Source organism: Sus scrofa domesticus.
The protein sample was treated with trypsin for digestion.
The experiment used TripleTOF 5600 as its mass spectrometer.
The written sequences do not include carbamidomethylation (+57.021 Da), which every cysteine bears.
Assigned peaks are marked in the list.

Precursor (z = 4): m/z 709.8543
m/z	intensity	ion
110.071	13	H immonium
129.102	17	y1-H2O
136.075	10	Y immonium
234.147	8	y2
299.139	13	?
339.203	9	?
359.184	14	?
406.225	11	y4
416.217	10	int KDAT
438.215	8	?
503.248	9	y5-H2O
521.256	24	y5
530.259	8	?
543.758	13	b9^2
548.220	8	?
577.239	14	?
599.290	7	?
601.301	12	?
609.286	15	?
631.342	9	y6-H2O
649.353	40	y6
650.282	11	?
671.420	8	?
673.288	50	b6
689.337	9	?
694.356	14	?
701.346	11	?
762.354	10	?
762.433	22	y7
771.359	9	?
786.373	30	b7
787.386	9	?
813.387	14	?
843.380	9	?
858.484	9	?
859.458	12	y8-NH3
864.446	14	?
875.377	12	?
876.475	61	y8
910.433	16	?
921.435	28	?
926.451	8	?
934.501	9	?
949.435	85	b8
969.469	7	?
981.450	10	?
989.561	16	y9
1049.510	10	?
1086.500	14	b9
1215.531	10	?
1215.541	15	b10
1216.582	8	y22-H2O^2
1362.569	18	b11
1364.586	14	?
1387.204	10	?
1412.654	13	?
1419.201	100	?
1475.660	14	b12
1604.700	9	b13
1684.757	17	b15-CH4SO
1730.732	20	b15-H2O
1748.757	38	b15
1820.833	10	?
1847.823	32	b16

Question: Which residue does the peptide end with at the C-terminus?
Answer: That is lysine (K).

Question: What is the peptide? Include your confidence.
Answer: TREGNDLYHEM(ox)IESGVINLKDATSK - 90%

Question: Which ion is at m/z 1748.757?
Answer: The signal at m/z 1748.757 is annotated b15: the first 15 residues (TREGNDLYHEMIESG), charge 1+.

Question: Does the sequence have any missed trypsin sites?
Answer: Cleavage was missed after R2 and K20, for a total of 2.

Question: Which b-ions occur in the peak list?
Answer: b6, b7, b8, b9, b10, b11, b12, b13, b15 and b16.

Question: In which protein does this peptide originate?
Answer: ATP synthase subunit beta (ATP5F1B, K7GLT8), residues 282 to 306; number of other genes with the same peptide: 6.